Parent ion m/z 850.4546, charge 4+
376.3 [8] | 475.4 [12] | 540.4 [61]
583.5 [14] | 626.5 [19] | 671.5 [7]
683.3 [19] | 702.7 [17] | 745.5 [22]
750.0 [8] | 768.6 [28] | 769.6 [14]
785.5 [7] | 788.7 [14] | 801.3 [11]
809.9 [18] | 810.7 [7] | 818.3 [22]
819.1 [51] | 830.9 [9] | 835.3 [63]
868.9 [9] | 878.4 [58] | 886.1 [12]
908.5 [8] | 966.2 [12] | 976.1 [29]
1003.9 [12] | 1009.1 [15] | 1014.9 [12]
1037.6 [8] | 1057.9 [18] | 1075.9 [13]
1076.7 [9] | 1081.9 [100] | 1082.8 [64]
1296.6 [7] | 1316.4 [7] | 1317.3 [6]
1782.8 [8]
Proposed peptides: {"[+229.1629]-EEQEYEEEVEEEPRPAAK[+229.1629]PPVVK[+229.1629]": "99%"}
Chemical formula: C142[13C]12H243N32[15N]3O50
Error: +0.9 ppm
Source protein: Isoform 4 of Band 4.1-like protein 2 (EPB41L2, O43491-4)
Location: 699-721
Observed mass: 3397.789 Da
Stretches of unproven order: E1-E4, E7-E10, P13-R14, P15-K18, P20-V21
Identified fragments:
376.3 [8] y1+ | 475.4 [12] y2+ | 540.4 [61] y11+++
583.5 [14] y12+++ | 626.5 [19] y13+++ | 671.5 [7] y4+
683.3 [19] y9++ | 702.7 [17] n/a | 745.5 [22] b4+
750.0 [8] n/a | 768.6 [28] y5+ | 769.6 [14] y5+ iso1
785.5 [7] n/a | 788.7 [14] n/a | 801.3 [11] n/a
809.9 [18] y11++ | 810.7 [7] n/a | 818.3 [22] b11-H2O++ or b11-NH3++
819.1 [51] n/a | 830.9 [9] n/a | 835.3 [63] n/a
868.9 [9] n/a | 878.4 [58] n/a | 886.1 [12] n/a
908.5 [8] b5+ | 966.2 [12] n/a | 976.1 [29] n/a
1003.9 [12] n/a | 1009.1 [15] n/a | 1014.9 [12] n/a
1037.6 [8] b6+ | 1057.9 [18] b15-H2O++ or b15-NH3++ | 1075.9 [13] n/a
1076.7 [9] n/a | 1081.9 [100] n/a | 1082.8 [64] n/a
1296.6 [7] n/a | 1316.4 [7] b18++ | 1317.3 [6] n/a
1782.8 [8] n/a

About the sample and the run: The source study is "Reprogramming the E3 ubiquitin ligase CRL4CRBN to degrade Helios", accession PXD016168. Sample source (organism): Homo sapiens. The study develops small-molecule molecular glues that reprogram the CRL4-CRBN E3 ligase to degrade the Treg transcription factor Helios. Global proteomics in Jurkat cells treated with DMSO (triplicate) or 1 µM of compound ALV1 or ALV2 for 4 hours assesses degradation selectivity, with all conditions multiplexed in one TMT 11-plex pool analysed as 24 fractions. Experimental condition: run type: fraction series; strain: Jurkat; material: cells; health: T-cell acute lymphoblastic leukemia cell line; time: 4 hours; tmt channels: vehicle (DMSO) x3, ALV1 1 µM, ALV2 1 µM; fraction: 20. Protease for the digest: trypsin. Instrument and fragmentation method: Orbitrap Fusion Lumos, CID. Fragments were measured at unit resolution, so match them within 0.5 m/z.